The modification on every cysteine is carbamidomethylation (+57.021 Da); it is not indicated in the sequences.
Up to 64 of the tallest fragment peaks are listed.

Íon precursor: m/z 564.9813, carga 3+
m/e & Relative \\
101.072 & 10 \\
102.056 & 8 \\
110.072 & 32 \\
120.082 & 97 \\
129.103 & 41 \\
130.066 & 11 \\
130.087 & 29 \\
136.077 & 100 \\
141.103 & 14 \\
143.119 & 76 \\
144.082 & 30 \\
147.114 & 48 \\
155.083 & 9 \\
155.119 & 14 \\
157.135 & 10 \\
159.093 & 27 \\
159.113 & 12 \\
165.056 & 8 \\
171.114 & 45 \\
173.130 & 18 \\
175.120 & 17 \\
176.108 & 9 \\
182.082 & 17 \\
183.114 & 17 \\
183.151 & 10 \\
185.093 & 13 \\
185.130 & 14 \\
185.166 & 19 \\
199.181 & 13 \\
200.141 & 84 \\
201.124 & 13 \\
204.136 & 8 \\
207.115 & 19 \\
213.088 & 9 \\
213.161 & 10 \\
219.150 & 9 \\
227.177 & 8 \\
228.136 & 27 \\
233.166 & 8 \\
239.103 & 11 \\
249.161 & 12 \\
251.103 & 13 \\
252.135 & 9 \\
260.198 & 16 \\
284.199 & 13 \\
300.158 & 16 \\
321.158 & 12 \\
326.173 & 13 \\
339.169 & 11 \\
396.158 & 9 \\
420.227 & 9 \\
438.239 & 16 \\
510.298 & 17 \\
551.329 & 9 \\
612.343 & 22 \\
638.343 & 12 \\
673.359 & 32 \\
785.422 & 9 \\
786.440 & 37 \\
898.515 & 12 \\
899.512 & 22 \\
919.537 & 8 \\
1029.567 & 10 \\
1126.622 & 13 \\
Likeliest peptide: AVLADPPGSVLYSYIK (high)
PTMs: none
Elemental formula: C80H125N17O23
Error: +5.1 ppm
Intensity explained: 42%
Bonds covered: 10 of 15
From protein: Cysteine synthase 1 (CAALFM_C704210CA, A0A1D8PRJ1)
Location: 226-241
Protein's organism: Candida albicans
Measured neutral mass: 1691.922 Da
Interpreted peaks:
y1-H2O 129.103
y1-NH3 130.087
imm Y 136.077
a2 143.119
y1 147.114
b2 171.114
internal PPG 252.135
y2 260.198
b3 284.199
internal LAD 300.158
internal PPGS 339.169
internal PPGSV 438.239
y4 510.298
y11(2+) 612.343
y5 673.359
y6 786.440
y9 1029.567
y10 1126.622

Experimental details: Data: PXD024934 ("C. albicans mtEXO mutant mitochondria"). The sample originates from Candida albicans. Experimental condition: material: isolated mitochondria; extract: FASP trypsin digest. Digestion was done with trypsin. Acquisition details: instrument LTQ Orbitrap Elite, fragmentation HCD.